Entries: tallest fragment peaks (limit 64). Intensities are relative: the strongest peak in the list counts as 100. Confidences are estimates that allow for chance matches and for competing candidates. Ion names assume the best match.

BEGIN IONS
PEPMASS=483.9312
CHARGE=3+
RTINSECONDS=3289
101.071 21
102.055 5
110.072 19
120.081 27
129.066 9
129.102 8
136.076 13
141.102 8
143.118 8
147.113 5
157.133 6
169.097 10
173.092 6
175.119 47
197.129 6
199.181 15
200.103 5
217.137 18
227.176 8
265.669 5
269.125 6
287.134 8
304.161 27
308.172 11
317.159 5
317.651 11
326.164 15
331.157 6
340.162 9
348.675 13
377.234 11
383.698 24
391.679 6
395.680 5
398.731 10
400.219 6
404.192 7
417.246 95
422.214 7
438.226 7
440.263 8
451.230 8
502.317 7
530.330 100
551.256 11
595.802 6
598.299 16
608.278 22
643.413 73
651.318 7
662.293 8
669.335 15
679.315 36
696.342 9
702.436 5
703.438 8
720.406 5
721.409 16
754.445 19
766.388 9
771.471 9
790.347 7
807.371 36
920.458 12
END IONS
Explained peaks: y4 at 530.33 | y3 at 417.25 | y5 at 643.41 | y1 at 175.12 | b8 at 807.37 | b7 at 679.32 | y2 at 304.16 | b6 at 608.28 | Q immonium at 101.07 | y6-NH3 at 754.45 | H immonium at 110.07 | internal LL-CO at 199.18 | b9 at 920.46 | y6-H2O++ at 377.23 | b5 at 551.26 | b3 at 308.17 | internal GA at 129.07 | b7++ at 340.16 | y6 at 771.47 | b7-NH3 at 662.29 | internal LL at 227.18 | a2 at 143.12 | y2-NH3 at 287.13 | b4 at 422.21 | a7 at 651.32 | b8++ at 404.19 | b8-NH3 at 790.35 | y3-NH3 at 400.22 | b7-H2O++ at 331.16 | E immonium at 102.06 | y4++ at 265.67 | b8-NH3++ at 395.68 | internal AQ at 200.10
Best candidate: GLHNEGAQLLLER
Match confidence: secure, 99%
Elemental formula: C62H104N20O20
Theoretical neutral mass: 1448.7736 Da
Error: -1.2 ppm
Matched intensity: 68%
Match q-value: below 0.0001
Order not fixed by the main ion series: G1-H3

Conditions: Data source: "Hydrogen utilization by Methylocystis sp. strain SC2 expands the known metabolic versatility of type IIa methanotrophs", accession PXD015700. The sample under study is from Methylocystis hydrogenophila. Digest: trypsin. The mass spectrometer was Q Exactive.